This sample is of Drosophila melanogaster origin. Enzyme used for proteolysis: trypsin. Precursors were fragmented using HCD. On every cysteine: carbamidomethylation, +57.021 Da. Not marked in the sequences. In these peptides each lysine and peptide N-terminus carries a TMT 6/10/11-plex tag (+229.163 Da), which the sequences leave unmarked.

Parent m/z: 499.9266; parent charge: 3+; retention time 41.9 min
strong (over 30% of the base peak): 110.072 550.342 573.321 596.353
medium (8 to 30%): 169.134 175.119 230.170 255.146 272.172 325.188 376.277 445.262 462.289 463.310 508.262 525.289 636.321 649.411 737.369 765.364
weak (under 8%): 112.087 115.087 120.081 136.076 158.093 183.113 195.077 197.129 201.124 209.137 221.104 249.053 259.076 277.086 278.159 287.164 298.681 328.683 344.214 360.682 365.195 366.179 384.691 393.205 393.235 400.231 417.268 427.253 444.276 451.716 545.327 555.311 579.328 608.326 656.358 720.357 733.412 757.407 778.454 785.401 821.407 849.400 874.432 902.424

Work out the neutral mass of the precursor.
(m/z − 1.00728) × 3 = 1496.758 Da.

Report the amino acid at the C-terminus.
Arginine, written R.

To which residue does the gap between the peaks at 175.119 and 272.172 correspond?
A residue mass of 97.053, that of proline (P), matches the observed gap of 97.053.

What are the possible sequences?
YDQEHPVQPR - 0.99

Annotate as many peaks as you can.
110.072,imm. H
112.087,imm. R-NH3
136.076,imm. Y
158.093,y1-NH3
169.134,internal PV-CO
175.119,y1
197.129,internal PV
230.170,cleaved tag
255.146,y2-NH3
272.172,y2
298.681,y5²⁺
325.188,internal PVQ
393.235,b1
400.231,y3
451.716,b5²⁺
508.262,b2
579.328,y5-NH3
596.353,y5
608.326,a3
636.321,b3
733.412,y6
737.369,a4
765.364,b4
874.432,a5
902.424,b5